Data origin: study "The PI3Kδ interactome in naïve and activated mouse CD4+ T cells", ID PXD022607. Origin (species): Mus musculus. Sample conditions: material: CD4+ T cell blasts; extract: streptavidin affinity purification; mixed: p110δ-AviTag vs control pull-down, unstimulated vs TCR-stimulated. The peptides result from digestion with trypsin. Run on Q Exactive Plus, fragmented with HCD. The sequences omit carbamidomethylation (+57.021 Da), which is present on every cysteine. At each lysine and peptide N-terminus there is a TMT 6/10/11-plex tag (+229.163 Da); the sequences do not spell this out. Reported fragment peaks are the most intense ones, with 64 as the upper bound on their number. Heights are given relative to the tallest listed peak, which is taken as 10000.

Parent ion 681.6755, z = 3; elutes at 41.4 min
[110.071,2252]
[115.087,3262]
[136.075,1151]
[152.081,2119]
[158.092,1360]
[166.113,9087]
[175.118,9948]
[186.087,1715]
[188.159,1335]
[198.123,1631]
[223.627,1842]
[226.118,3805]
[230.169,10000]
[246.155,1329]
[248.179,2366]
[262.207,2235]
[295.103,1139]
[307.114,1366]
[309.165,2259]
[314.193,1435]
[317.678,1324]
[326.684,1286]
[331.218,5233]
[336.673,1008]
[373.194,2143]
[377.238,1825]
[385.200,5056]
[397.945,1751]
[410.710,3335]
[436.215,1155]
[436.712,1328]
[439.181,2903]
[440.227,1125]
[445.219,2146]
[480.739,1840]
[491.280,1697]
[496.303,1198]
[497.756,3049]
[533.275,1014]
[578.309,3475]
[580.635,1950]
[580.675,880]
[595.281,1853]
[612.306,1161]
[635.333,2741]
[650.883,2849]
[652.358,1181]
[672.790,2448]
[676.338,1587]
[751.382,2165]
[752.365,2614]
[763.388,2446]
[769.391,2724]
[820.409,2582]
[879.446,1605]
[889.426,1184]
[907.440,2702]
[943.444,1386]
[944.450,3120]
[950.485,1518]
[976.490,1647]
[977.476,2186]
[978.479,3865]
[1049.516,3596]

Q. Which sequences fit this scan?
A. FGGSGQGSAAPQPPEDRR (confidence 0.99)

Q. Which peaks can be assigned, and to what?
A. y1-17 at 158.092, y2^2 at 166.113, y1 at 175.118, internal-GQ at 186.087, internal-PQ-28 at 198.123, y3^2 at 223.627, internal-PQ at 226.118, tag ion at 230.169, y2-17 at 314.193, y2 at 331.218, y5^2 at 336.673, b1 at 377.238, y6^2 at 385.200, internal-PPED at 439.181, y7-18^2 at 440.227, b3 at 491.280, y8^2 at 497.756, y9^2 at 533.275, b4 at 578.309, internal-PPEDR at 595.281, y11^2 at 612.306, b5 at 635.333, y6-18 at 751.382, y6-17 at 752.365, b6 at 763.388, y6 at 769.391, b7 at 820.409, y7-18 at 879.446, b8-18 at 889.426, b8 at 907.440, a9 at 950.485, y8-18 at 976.490, y8-17 at 977.476, b9 at 978.479, b10 at 1049.516